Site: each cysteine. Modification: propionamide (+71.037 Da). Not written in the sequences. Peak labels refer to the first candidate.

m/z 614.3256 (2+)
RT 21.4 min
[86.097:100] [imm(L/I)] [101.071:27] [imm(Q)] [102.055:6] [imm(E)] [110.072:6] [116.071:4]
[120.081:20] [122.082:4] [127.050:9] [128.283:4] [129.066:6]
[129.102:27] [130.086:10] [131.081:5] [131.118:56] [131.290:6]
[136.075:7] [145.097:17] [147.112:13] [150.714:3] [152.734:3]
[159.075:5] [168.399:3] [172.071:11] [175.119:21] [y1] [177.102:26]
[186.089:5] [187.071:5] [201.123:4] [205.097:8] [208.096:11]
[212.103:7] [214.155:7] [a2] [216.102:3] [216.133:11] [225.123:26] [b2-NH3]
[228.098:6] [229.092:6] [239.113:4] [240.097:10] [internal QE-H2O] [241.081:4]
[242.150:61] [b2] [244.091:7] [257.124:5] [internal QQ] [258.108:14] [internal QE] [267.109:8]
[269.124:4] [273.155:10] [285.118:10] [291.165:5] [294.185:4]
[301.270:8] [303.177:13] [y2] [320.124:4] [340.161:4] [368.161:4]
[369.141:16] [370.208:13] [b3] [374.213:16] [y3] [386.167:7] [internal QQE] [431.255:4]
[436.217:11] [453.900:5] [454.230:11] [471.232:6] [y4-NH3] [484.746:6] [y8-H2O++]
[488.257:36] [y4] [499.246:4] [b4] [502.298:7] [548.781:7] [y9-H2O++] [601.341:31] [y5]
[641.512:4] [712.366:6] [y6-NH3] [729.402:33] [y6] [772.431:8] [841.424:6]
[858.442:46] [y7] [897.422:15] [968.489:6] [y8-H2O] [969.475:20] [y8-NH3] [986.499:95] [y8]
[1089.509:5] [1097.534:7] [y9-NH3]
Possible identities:
1. LQQEQLNAQR (99%)
Mods: none; Elemental formula: C50H86N18O18; Error: -0.1 ppm; Share of listed intensity explained: 57%; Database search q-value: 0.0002; Protein: GYF domain-containing protein (PANT1444_LOCUS14090, A0A7S0EWD5); Measured neutral mass: 1226.637 Da; Order taken from the database: L1-Q2

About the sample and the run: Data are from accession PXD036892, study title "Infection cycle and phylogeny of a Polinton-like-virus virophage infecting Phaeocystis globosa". Recorded for this sample: method: Q Exactive HF. The sample was digested using trypsin. MS/MS fragmentation: HCD.